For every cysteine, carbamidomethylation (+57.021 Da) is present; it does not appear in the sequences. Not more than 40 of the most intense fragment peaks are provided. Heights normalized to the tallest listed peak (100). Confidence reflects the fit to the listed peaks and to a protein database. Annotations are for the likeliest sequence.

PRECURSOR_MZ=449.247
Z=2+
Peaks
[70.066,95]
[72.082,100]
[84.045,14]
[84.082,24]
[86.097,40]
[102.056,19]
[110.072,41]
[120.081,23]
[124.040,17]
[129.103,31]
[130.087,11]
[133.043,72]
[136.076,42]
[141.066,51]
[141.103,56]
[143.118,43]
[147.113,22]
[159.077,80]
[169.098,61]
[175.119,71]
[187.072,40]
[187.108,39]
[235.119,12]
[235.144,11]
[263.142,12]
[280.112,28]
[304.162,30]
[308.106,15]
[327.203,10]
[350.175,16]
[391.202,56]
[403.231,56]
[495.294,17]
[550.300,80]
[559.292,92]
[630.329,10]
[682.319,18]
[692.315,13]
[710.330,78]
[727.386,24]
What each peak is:
70.066 → imm(P)
84.082 → imm(K-NH3)
86.097 → imm(L/I)
129.103 → y(1)-H2O
130.087 → y(1)-NH3
143.118 → a(2)
147.113 → y(1)
327.203 → y(3)-CH4SO
391.202 → y(3)
495.294 → y(5)-CH4SO
559.292 → y(5)
630.329 → y(6)
727.386 → y(7)
Candidate: GLPAPAPM[Oxidation]K (secure, 99%)
Modifications: oxidation on M8
Theoretical neutral mass: 896.4790 Da
Bond coverage: 5 of 8
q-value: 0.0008
Neutral mass: 896.479 Da
Residues whose order the peaks leave open: G1-L2, P5-A6, P7-M8

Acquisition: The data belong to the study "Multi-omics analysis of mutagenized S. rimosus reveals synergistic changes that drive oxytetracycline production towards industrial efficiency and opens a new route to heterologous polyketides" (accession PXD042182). The sample comes from Streptomyces rimosus subsp. rimosus. Glass-bead lysis in ammonium bicarbonate, trifluoroethanol, DTT/iodoacetamide, trypsin digestion, SepPak cleanup; nanoLC C18 67 min gradient on Q Exactive Plus, data-dependent top 10 HCD; MaxQuant label-free quantification. The digest was prepared with trypsin. These are deconvoluted peaks, so an ion of higher charge, the precursor included, can appear at its 1+ m/z.